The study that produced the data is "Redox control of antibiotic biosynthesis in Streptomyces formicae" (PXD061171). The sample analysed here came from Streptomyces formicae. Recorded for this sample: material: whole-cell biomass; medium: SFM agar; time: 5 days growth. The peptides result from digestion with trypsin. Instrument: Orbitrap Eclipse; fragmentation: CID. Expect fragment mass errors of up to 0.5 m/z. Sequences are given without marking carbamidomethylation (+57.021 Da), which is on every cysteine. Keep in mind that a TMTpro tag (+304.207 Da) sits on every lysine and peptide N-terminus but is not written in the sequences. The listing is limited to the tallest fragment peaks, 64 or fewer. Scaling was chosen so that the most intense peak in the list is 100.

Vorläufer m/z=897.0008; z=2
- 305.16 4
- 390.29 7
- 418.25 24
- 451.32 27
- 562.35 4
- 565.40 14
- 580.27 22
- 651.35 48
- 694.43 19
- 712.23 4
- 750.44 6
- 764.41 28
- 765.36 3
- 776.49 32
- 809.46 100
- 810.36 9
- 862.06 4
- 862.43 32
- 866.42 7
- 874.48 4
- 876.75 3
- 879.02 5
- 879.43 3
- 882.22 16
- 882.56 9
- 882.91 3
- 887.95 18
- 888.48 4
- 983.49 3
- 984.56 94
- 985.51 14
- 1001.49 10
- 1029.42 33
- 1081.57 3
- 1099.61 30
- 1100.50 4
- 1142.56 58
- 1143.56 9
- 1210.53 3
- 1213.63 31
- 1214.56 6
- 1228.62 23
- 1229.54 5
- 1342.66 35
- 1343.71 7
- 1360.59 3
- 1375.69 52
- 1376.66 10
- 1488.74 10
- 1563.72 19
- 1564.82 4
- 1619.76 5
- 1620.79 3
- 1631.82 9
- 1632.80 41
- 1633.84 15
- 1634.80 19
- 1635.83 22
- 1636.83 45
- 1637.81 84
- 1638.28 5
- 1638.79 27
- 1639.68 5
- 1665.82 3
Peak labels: y1 +K at 451.32; y2 +E at 580.27; y3 +A at 651.35; y4 +I at 764.41; y6 +GY at 984.56; y7 +D at 1099.61; y8 +E at 1228.62; y9 +F at 1375.69; b1 +L at 418.25; b2 +F at 565.40; b3 +E at 694.43; b4 +D at 809.46; b5 +G at 866.42; b6 +Y at 1029.42; b7 +I at 1142.56; b8 +A at 1213.63; b9 +E at 1342.66; y2-H2O at 562.35; y7-H2O at 1081.57; y8-H2O at 1210.53; a1 at 390.29; a6 at 1001.49; prec-H2O(2+) at 887.95; y4 isotope at 765.36; b4 isotope at 810.36; y6 isotope at 985.51; y7 isotope at 1100.50; b7 isotope at 1143.56; b8 isotope at 1214.56; y8 isotope at 1229.54; b9 isotope at 1343.71; y9 isotope at 1376.66
Rank 1: LFEDGYIAEK (high)
Precursor mass error: -1.9 ppm | Matched intensity: 63% | Measured neutral mass: 1791.987 Da | Residues whose order the peaks leave open: none